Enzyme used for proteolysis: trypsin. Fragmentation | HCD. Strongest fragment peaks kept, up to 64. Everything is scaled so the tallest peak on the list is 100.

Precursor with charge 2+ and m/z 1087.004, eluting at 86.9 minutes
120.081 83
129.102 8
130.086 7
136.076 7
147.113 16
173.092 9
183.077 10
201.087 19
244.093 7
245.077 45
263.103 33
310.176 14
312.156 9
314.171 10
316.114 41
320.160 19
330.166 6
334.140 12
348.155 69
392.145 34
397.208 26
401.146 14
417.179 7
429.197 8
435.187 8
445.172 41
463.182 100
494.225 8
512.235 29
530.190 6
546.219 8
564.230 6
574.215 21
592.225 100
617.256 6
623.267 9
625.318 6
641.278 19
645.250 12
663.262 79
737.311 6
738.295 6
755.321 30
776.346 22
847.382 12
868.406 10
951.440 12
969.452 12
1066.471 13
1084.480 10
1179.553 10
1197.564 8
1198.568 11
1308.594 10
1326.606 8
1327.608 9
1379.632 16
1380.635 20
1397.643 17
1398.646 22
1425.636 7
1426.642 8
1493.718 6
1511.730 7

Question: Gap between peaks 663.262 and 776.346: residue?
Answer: Between the peaks lies a gap of 113.084, matching leucine or isoleucine (L/I), for which the residue mass is 113.084.

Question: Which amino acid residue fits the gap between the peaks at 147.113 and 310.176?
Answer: Subtraction gives 163.063, which matches the residue mass of tyrosine (Y) (163.063).

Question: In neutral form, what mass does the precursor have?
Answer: Evaluating 2 × (m/z − 1.00728) gives 2171.993 Da.

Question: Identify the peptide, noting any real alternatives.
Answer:
* [Acetyl]-TAFDDAIAELDTLNEDSYK (confidence 0.99)

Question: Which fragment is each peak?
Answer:
592.225,b5
120.081,imm(F)
663.262,b6
245.077,ED internal
263.103,FD internal
755.321,y6
512.235,y4
397.208,y3
776.346,b7
1398.646,y12 iso1
574.215,b5-H2O
1380.635,y12-H2O iso1
641.278,y5
201.087,AE internal
1397.643,y12
147.113,y1
1379.632,y12-H2O
310.176,y2
1066.471,y9-H2O
951.440,y8-H2O
645.250,b6-H2O
847.382,b8
334.140,AFD internal
969.452,y8
1198.568,y10 iso1
1084.480,y9
183.077,AE-H2O internal
868.406,y7
1308.594,y11-H2O
1179.553,y10-H2O
314.171,IAE internal
312.156,LDT-H2O internal
173.092,AE-CO internal
623.267,y5-H2O
1327.608,y11 iso1
1197.564,y10
429.197,AELD internal
494.225,y4-H2O
129.102,y1-H2O
1326.606,y11
244.093,NE internal
136.076,imm(Y)
130.086,y1-NH3
738.295,y6-NH3
564.230,a5
737.311,y6-H2O
330.166,LDT internal